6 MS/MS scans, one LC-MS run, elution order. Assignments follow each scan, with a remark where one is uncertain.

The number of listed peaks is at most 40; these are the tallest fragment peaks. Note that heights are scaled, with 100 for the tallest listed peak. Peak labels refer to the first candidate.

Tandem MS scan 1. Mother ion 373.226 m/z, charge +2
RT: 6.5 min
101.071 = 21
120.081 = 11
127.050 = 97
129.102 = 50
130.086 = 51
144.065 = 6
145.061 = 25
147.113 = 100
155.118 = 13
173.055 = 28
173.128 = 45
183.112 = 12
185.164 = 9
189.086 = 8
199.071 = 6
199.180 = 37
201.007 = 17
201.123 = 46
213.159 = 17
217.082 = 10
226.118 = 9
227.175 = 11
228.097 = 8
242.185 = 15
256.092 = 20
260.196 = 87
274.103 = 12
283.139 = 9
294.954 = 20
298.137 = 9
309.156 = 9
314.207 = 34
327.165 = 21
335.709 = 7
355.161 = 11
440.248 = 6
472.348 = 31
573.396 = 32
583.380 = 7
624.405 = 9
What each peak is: 147.113 is y1 | 260.196 is y2 | 472.348 is y4 | 573.396 is y5 | 173.055 is b2 | 274.103 is b3 | 129.102 is y1-H2O | 130.086 is y1-NH3 | 242.185 is y2-H2O | 335.709 is y6-H2O²⁺ | 256.092 is b3-H2O | 355.161 is b4-H2O | 145.061 is a2 | 173.128 is int. TV-CO | 183.112 is int. TV-H2O | 185.164 is int. VL-CO | 189.086 is int. DT-CO | 199.071 is int. DT-H2O | 199.180 is int. LL-CO | 201.123 is int. TV | 213.159 is int. VL | 217.082 is int. DT | 227.175 is int. LL | 314.207 is int. TVL
Rank 1: GDTVLLK
Assignment confidence: very low, 25%
Other candidates: GDTVIIK (very low, 25%)

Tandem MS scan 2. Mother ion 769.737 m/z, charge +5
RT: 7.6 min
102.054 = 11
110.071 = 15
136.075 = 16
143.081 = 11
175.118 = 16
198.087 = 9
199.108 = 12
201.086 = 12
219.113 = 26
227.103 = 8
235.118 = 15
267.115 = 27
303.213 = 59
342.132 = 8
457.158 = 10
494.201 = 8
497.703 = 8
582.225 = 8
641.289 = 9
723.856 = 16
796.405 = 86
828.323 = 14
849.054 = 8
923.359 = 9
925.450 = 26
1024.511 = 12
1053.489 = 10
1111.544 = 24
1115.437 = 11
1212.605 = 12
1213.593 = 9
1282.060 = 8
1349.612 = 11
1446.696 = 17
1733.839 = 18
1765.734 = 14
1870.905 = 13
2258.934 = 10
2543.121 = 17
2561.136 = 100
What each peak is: none made
Rank 1: unassigned

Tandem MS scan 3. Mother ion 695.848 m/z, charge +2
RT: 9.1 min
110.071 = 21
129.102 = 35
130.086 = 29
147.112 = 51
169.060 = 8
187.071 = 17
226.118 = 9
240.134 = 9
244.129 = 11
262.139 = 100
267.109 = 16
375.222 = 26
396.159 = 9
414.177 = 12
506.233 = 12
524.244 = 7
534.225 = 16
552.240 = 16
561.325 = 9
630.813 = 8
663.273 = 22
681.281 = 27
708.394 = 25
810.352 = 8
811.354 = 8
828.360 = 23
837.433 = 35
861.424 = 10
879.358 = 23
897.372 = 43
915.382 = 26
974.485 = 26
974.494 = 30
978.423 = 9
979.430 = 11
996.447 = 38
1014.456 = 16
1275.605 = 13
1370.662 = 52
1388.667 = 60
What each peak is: none made
Rank 1: unassigned

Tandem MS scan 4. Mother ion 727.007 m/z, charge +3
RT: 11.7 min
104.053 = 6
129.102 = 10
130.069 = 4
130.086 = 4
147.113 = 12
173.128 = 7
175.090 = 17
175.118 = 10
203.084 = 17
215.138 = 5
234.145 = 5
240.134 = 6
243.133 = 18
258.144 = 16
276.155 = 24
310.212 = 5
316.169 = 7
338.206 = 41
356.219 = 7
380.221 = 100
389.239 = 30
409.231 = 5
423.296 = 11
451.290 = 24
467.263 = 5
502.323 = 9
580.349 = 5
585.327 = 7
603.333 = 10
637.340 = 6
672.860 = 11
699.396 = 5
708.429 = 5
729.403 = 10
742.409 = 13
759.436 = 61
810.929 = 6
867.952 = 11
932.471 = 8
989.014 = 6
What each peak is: none made
Rank 1: no confident match

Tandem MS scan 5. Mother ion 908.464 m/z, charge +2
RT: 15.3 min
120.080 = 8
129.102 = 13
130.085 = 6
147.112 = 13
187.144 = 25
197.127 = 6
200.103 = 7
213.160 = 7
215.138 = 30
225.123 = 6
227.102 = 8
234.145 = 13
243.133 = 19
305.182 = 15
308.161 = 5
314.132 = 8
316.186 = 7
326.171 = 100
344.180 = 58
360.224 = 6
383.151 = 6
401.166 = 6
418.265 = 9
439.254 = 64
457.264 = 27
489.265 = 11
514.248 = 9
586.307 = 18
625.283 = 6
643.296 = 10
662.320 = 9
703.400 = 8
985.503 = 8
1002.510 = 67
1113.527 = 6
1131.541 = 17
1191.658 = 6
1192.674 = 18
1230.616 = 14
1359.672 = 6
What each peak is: none made
Rank 1: unassigned

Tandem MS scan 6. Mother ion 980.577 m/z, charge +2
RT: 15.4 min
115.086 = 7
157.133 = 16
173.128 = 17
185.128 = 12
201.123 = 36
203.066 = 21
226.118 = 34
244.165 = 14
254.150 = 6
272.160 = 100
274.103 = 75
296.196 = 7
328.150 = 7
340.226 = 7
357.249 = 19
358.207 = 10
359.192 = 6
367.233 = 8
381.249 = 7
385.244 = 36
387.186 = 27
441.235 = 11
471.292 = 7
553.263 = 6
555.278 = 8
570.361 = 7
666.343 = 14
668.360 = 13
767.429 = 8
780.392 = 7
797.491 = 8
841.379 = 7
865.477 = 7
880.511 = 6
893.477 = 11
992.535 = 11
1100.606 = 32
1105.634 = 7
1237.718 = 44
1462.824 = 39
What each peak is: none made
Rank 1: no reliable match

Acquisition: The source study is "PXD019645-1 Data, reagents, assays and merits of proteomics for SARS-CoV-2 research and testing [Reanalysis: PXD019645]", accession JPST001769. The data also served to build spectral libraries for DIA and PRM assays of SARS-CoV-2 proteins. Cell line proteomes, likely fractionated for deep coverage and in part stable isotope labelled; LC-MS/MS on Orbitrap Fusion Lumos; reprocessed with MaxQuant. Digestion was done with trypsin. MS/MS acquired on Orbitrap Fusion Lumos.